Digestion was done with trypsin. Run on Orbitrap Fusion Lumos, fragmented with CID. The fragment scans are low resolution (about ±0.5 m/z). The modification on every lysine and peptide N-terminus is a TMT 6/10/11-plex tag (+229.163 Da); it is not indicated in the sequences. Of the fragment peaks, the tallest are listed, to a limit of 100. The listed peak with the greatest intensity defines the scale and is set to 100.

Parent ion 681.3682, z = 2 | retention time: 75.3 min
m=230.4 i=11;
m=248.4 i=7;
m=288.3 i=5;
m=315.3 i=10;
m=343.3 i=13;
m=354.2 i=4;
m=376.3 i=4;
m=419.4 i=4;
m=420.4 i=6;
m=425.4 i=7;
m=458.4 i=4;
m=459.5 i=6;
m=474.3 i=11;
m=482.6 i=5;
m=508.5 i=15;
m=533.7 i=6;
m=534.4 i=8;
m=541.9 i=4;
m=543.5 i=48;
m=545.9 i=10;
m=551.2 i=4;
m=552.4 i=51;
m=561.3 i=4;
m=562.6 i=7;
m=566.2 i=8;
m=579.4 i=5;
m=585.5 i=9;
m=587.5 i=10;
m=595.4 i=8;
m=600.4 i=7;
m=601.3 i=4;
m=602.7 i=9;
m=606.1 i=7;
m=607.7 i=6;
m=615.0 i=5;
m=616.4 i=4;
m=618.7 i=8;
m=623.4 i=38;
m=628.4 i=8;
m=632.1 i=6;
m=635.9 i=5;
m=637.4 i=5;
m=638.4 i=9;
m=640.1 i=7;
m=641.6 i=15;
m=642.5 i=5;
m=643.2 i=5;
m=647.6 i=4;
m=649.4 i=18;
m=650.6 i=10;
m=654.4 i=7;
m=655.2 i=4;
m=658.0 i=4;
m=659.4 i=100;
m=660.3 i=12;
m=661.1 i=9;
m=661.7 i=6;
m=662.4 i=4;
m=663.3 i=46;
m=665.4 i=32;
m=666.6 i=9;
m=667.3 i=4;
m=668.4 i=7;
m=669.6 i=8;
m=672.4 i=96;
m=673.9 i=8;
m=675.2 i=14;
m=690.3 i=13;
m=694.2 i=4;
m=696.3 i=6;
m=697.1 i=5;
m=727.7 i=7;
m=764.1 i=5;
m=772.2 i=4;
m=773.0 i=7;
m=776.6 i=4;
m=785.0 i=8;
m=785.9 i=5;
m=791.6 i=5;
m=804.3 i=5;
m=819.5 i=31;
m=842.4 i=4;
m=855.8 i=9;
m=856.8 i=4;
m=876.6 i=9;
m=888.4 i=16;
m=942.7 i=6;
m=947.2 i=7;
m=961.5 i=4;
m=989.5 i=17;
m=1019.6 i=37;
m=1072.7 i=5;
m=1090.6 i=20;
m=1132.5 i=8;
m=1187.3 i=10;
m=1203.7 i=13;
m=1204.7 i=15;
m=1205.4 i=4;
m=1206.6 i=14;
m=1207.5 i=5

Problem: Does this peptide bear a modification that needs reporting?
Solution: None.

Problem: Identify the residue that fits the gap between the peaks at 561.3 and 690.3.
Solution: The gap is 129.0, which matches glutamate (E), residue mass 129.0.

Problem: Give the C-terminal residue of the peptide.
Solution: Residue: arginine (R).

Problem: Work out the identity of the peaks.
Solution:
* 543.5 = y5+
* 1019.6 = y9+
* 819.5 = b5+
* 1090.6 = b8+
* 989.5 = b7+
* 888.4 = y8+
* 343.3 = b1+
* 690.3 = b4+
* 474.3 = b2+
* 315.3 = a1+
* 876.6 = b6+
* 654.4 = y6-H2O+
* 1072.7 = b8-H2O+
* 662.4 = a4+
* 561.3 = b3+

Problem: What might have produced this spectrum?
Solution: IMSEEGLTPR (99%)

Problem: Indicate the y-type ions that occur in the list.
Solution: y5, y8 and y9.

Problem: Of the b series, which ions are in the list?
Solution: b1, b2, b3, b4, b5, b6, b7 and b8.

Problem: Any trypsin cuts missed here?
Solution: Zero.